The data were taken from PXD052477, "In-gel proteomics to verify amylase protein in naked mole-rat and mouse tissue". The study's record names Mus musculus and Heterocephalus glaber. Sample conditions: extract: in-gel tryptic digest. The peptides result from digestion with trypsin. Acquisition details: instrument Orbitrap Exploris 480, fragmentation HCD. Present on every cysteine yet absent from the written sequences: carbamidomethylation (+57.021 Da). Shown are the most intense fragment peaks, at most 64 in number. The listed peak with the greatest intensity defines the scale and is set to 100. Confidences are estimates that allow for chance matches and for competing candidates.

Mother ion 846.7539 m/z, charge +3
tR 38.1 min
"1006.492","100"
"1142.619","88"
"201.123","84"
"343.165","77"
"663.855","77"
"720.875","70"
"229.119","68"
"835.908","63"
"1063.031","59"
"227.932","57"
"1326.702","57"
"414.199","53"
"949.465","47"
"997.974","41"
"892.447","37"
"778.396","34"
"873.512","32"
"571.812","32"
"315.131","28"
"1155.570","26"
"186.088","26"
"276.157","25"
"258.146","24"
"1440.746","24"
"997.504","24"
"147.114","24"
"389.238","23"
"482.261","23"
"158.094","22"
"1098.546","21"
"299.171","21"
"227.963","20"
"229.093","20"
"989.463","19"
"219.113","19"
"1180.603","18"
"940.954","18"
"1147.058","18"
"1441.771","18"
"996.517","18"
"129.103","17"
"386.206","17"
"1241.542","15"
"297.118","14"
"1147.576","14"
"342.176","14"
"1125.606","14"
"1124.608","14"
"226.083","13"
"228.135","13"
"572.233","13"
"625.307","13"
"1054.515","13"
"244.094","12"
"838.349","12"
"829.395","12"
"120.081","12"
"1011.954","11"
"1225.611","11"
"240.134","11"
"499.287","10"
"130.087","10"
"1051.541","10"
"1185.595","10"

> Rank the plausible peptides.
VENALNNLDDNPSPGDRQSLLEK [99%]

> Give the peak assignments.
129.103  y1-H2O
130.087  y1-NH3
147.114  y1
158.094  internal NA-CO
186.088  internal NA
201.123  a2
226.083  internal EN-H2O
228.135  internal LN
229.093  internal NN
229.119  b2
244.094  internal EN
258.146  y2-H2O
276.157  y2
297.118  internal ENA-H2O
299.171  internal NAL
315.131  internal ENA
342.176  internal LNN
343.165  b3
386.206  a4
389.238  y3
414.199  b4
571.812  y10(2+)
663.855  y12(2+)
720.875  y13(2+)
778.396  y14(2+)
835.908  y15(2+)
873.512  y7
892.447  y16(2+)
940.954  y17-NH3(2+)
949.465  y17(2+)
997.974  y18-NH3(2+)
1006.492  y18(2+)
1054.515  y19-NH3(2+)
1063.031  y19(2+)
1098.546  y20(2+)
1124.608  y10-H2O
1125.606  y10-NH3
1142.619  y10
1147.058  y21-NH3(2+)
1155.570  y21(2+)
1326.702  y12
1440.746  y13